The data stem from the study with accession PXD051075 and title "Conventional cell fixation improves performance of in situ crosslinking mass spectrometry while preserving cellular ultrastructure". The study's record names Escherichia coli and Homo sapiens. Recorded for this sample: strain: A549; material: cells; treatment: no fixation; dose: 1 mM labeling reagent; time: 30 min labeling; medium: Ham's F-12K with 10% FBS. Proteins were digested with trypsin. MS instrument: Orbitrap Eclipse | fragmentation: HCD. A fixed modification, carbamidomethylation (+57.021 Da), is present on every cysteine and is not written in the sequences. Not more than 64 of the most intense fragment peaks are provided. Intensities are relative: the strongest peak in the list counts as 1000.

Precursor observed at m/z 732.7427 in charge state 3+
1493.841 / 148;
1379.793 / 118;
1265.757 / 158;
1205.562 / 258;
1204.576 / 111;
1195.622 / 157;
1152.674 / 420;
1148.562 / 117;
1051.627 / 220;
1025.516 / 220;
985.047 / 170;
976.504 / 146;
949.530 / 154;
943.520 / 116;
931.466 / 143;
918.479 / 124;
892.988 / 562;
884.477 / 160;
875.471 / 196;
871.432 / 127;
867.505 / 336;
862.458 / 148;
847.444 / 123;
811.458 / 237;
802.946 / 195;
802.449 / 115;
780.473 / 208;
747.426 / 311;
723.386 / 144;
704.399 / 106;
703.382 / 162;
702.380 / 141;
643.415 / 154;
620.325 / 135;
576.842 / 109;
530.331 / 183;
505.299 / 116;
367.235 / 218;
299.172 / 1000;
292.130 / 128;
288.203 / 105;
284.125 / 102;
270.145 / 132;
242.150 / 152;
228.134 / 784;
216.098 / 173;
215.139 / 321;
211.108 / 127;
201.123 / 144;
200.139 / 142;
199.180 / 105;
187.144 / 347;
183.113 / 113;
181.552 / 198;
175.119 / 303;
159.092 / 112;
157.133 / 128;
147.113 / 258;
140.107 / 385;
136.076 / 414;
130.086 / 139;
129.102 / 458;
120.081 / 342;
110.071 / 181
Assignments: 299.17 -> b3; 228.13 -> b2; 892.99 -> y14^2; 1152.67 -> y9; 136.08 -> immonium Y; 187.14 -> int. LT-CO; 867.51 -> y7; 215.14 -> int. LT; 747.43 -> y12^2; 175.12 -> y1; 811.46 -> y13^2; 1051.63 -> y8; 780.47 -> y6; 802.95 -> y13-NH3^2; 530.33 -> y4; 110.07 -> immonium H; 985.05 -> y16^2; 703.38 -> b6; 884.48 -> y14-NH3^2; 1265.76 -> y10; 643.42 -> y5; 949.53 -> y15^2; 1493.84 -> y12; 931.47 -> b8; 200.14 -> a2; 292.13 -> int. YQ; 211.11 -> b2-NH3; 1379.79 -> y11; 802.45 -> y13-H2O^2; 576.84 -> y9^2; 288.20 -> y2
Sequence: LNAIYQNNLTK(prop)SHIEIIR
Estimated probability: 90%
Molecular formula: C98H162N28O29
Calculated mass: 2195.2063 Da
Backbone bonds with an ion: 15 of 17
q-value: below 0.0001
Protein: Glutathione reductase, mitochondrial (GSR, P00390)
Location: 154-171
Observed mass: 2195.206 Da
Residues the ladder does not order: L1-N2, E15-I16